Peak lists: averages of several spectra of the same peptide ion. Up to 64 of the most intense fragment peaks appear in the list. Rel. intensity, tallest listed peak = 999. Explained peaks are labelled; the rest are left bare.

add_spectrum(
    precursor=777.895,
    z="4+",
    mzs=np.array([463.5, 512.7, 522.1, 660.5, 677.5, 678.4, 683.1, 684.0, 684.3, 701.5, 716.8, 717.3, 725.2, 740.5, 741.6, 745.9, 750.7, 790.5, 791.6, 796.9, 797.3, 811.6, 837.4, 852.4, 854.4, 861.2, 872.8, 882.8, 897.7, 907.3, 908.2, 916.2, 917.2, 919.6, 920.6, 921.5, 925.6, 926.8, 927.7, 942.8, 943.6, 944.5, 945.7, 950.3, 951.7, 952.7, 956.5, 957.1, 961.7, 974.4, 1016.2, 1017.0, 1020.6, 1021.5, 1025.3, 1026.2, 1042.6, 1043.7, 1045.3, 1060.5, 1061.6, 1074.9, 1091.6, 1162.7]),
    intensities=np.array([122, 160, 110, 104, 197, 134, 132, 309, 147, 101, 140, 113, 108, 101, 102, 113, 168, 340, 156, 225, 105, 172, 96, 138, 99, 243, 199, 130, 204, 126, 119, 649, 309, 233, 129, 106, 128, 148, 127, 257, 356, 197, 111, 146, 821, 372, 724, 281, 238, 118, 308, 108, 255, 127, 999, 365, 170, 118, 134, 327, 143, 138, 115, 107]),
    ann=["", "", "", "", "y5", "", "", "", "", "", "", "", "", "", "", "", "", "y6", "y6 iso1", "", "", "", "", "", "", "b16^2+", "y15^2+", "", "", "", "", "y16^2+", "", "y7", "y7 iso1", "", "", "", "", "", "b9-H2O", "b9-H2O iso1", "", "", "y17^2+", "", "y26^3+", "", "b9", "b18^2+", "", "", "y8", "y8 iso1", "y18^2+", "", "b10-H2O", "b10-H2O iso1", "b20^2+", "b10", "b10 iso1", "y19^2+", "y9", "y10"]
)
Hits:
#1 ELSSREGTTVFASARKPEAATELQEWSK | near certain
Modifications: none; Formula: C134H214N38O47; Calculated mass: 3107.5524 Da; Intensity explained: 53%; Organism: Schizosaccharomyces pombe; Order not shown by the fragments: E1-L2, S3-T9, A14-K16, P17-E18, Q24-K28

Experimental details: Biological source: Schizosaccharomyces pombe. Ion dissociation was performed by CID. Fragment m/z values are accurate only to about 0.5.